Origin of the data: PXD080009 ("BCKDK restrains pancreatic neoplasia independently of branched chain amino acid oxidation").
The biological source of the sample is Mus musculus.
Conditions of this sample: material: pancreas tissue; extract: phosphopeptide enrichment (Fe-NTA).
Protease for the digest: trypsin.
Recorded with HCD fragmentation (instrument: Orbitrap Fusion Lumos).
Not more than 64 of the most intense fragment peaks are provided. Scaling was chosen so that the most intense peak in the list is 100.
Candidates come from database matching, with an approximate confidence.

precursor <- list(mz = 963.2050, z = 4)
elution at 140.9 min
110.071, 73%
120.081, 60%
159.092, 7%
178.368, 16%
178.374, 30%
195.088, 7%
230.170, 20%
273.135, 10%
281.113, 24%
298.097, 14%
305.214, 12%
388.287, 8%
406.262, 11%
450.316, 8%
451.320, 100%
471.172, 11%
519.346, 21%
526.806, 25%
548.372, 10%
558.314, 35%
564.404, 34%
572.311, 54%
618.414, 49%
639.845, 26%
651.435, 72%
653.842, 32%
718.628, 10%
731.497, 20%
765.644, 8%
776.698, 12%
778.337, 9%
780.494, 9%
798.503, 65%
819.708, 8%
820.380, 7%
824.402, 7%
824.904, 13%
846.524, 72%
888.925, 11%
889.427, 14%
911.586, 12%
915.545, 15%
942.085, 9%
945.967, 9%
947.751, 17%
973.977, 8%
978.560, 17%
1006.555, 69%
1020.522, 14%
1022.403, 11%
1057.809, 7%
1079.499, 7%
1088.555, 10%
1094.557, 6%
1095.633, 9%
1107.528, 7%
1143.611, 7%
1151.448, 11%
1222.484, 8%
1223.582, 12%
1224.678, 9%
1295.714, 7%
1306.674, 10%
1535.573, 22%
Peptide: (+304.21)-TLVLDC(+57.02)HYPEDEIGHEDEAES(+79.97)DIFSIK(+304.21)
Estimated confidence: 99%
Modified residues: a TMTpro tag on the N-terminus, carbamidomethylation on C6, phosphorylation on S21 and a TMTpro tag on K27; Formula: C153[13C]14H256N35[15N]4O60PS; Theoretical neutral mass: 3848.7989 Da; Precursor mass error: -2.1 ppm; Protein's organism: Mus musculus; Observed mass: 3848.791 Da; Residues whose order the peaks leave open: P9-D11, I13-G14, H15-D17, A19-D22
Labelled peaks: 451.320 -> y1 | 110.071 -> immonium H | 846.524 -> b5 | 651.435 -> y3 | 1006.555 -> b6 | 798.503 -> y4 | 120.081 -> immonium F | 572.311 -> b7^2 | 618.414 -> b3 | 564.404 -> y2 | 653.842 -> b8^2 | 519.346 -> b2 | 731.497 -> b4 | 978.560 -> a6 | 889.427 -> b12^2 M+1 | 298.097 -> internal C(+57.02)H | 824.904 -> b11^2 M+1 | 776.698 -> b17^3 | 305.214 -> whole tag | 1223.582 -> y19-H3PO4^2 | 911.586 -> y5 | 888.925 -> b12^2 | 406.262 -> b1 | 471.172 -> internal PEDE | 1306.674 -> b8 | 780.494 -> y4-H2O | 1224.678 -> y8-H3PO4 | 1095.633 -> y7-H3PO4 | 973.977 -> b14^2 | 819.708 -> b18^3 | 824.402 -> b11^2 | 1295.714 -> y9-H3PO4 | 1143.611 -> b7 | 195.088 -> internal GH